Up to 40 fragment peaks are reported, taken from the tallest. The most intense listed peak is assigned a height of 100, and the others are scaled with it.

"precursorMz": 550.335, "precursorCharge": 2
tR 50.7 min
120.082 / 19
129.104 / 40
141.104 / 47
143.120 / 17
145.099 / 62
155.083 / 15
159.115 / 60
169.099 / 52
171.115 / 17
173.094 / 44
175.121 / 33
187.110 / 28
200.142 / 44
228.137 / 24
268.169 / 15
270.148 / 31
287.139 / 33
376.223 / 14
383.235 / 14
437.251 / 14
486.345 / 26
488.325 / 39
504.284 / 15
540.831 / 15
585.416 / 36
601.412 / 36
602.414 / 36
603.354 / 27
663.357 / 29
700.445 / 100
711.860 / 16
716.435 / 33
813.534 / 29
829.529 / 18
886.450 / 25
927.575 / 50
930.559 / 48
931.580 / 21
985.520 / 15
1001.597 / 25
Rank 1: TANIDVLVVR, near certain
Modifications: none
Formula: C48H86N14O15
Calculated monoisotopic mass: 1098.6397 Da
Bond coverage: 6 of 9
Protein: Universal stress protein (KII88_08655, A0AB35G1F1)
Location: 137-146
Order not shown by the fragments: T1-A2, L7-V9
Peak assignments: 145.10 = a2, 155.08 = b2-H2O, 173.09 = b2, 175.12 = y1, 287.14 = b3, 486.35 = y4, 585.42 = y5, 700.45 = y6, 813.53 = y7, 927.58 = y8

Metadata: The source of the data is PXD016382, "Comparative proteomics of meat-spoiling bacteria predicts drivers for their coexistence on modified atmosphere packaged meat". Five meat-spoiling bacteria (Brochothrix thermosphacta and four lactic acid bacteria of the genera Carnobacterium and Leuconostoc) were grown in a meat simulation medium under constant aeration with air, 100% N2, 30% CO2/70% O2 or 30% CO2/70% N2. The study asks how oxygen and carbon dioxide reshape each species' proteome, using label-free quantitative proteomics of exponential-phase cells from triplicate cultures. Sample details: material: bacterial cells; medium: meat simulation medium; time: exponential growth phase. Protease for the digest: trypsin. Mass spectrometer Q Exactive HF-X, fragmentation HCD.